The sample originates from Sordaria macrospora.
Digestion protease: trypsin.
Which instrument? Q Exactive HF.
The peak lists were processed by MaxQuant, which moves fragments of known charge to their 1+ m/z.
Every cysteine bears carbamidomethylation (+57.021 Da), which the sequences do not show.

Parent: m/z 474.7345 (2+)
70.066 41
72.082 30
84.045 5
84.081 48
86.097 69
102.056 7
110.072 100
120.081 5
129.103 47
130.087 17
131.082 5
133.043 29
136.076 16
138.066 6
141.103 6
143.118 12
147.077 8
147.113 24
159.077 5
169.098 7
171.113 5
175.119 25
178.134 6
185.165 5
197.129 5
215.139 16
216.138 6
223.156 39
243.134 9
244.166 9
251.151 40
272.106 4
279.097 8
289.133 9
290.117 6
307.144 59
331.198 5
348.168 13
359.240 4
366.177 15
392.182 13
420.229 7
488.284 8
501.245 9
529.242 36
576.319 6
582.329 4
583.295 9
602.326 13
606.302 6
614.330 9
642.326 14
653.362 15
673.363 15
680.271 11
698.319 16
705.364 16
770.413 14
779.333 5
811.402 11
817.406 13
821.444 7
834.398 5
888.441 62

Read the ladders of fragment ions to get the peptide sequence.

Precursor neutral mass is 947.454 Da (m/z 474.7345, charge state 2+).

y series, read from the C-terminus, starting from water plus a proton (19.018):
y1 147.113: +128.095 = K
y2 307.144: +160.031 = C(+57.02)
y3 420.229: +113.085 = L/I
y4 583.295: +163.066 = Y
y5 698.319: +115.024 = D
y6 811.402: +113.083 = L/I
From: last y ion; to: whole peptide (MH+); difference: 137.06 = H

b series | from N-terminus | start H+ (1.007):
b2 251.151: +250.144 = perhaps H + L/I (order unknown)
b3 366.177: +115.026 = D
b4 529.242: +163.065 = Y
b5 642.326: +113.084 = L/I
From: last b ion; to: whole peptide (MH+ - H2O); difference: 288.13 = perhaps C(+57.02) + K (order unknown)

matched_peptide = HLDYICK; calculated_mass = 947.453 Da. These steps cannot tell L from I.

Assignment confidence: 0.99
Peaks accounted for:
84.081  imm K-NH3
86.097  imm L/I
110.072  imm H
129.103  y1-H2O
130.087  y1-NH3
133.043  imm C(cam)
136.076  imm Y
147.113  y1
223.156  a2
251.151  b2
279.097  int(DY)
289.133  y2-H2O
290.117  y2-NH3
307.144  y2
348.168  b3-H2O
366.177  b3
392.182  int(LDY)
420.229  y3
501.245  a4
529.242  b4
583.295  y4
614.330  a5
642.326  b5
698.319  y5
811.402  y6